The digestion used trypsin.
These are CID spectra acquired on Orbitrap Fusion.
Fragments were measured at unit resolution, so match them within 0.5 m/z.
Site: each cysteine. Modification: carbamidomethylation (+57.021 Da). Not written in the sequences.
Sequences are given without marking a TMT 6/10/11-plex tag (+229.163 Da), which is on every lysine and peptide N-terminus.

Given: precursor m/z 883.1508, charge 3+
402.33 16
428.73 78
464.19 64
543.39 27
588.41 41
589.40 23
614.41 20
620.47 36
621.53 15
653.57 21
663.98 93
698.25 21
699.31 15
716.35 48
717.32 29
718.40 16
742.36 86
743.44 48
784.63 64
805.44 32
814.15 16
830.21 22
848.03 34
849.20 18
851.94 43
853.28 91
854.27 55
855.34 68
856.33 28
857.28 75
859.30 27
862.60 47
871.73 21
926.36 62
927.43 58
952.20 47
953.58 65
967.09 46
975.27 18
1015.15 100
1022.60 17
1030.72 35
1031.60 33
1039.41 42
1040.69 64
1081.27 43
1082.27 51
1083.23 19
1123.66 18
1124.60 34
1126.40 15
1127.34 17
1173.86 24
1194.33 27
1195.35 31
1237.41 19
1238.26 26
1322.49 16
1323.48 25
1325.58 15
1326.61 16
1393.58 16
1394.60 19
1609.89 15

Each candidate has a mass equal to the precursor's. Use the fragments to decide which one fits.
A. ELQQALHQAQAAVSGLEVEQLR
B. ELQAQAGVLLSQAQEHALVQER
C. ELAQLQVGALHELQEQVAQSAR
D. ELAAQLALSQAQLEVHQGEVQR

Final answer: D, ELAAQLALSQAQLEVHQGEVQR. Matching b and y ions: 4 for A, 4 for B, 4 for C and 21 for D.

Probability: 0.99
Explained peaks:
- y3, 402.33
- b3, 543.39
- y5, 588.41
- b4, 614.41
- y6-H2O, 698.25
- y6, 716.35
- y6 isotope, 717.32
- b5, 742.36
- b5 isotope, 743.44
- y7, 853.28
- y7 isotope, 854.27
- b6, 855.34
- b6 isotope, 856.33
- b7, 926.36
- y8, 952.20
- y17^2, 953.58
- b17^2, 1030.72
- b8, 1039.41
- y9, 1081.27
- b19^2, 1123.66
- b9, 1126.40
- y10, 1194.33
- b21^2 or b10-NH3, 1237.41
- y11, 1322.49
- b11, 1325.58
- y12, 1393.58